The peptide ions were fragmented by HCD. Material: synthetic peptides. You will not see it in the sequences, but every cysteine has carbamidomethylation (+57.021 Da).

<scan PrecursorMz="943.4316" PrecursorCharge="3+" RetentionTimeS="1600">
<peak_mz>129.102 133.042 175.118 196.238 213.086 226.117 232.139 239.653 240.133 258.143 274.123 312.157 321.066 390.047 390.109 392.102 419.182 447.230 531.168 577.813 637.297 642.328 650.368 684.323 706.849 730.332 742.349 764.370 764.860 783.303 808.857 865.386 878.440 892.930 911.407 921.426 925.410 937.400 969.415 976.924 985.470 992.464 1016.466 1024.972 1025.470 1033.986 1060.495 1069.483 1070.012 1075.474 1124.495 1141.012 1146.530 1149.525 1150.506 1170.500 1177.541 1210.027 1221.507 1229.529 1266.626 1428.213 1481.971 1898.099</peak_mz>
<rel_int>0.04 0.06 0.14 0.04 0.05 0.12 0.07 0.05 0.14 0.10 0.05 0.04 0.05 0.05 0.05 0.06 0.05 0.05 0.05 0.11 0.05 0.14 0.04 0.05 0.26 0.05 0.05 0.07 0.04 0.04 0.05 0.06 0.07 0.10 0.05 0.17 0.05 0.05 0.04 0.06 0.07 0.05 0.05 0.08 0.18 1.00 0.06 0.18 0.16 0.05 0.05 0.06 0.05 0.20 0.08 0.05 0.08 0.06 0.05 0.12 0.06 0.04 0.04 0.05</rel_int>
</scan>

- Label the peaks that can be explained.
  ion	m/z
y1 +R	175.118
y5	650.368
y10^2+	577.813
y11^2+ +E	642.328
y12^2+ +E	706.849
y13^2+ +D	764.370
y16^2+ +GAE	892.930
y17^2+ +G	921.426
y18^2+ +Q	985.470
y19^2+ +P	1033.986
y20^2+ +A	1069.483
y21^2+ +C	1149.525
y22^2+ +C	1229.529
b3 +LGS	258.143
y11-NH3	1266.626
y19-H2O^2+	1024.972
y19-NH3^2+	1025.470
y20-H2O^2+	1060.495
y21-NH3^2+	1141.012
b3-H2O	240.133
b9-H2O	969.415
internal PQ	226.117
internal LC	274.123
internal CC	321.066
imm. C(cam)	133.042

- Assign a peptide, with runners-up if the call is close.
  LGSLCCAPQGGAEDEEGPRGHQALYR
Certainty: very strong, 99%

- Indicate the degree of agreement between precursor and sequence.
  The mass error is -1.3 ppm, as the calculated m/z is 943.4328.

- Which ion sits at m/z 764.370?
  The peak at m/z 764.370 is the ion y13^2+, which here means the last 13 residues (DEEGPRGHQALYR), charge 2+.

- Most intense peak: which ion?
  m/z 1033.986 is labelled y19^2+, which refers to the last 19 residues (PQGGAEDEEGPRGHQALYR), charge 2+.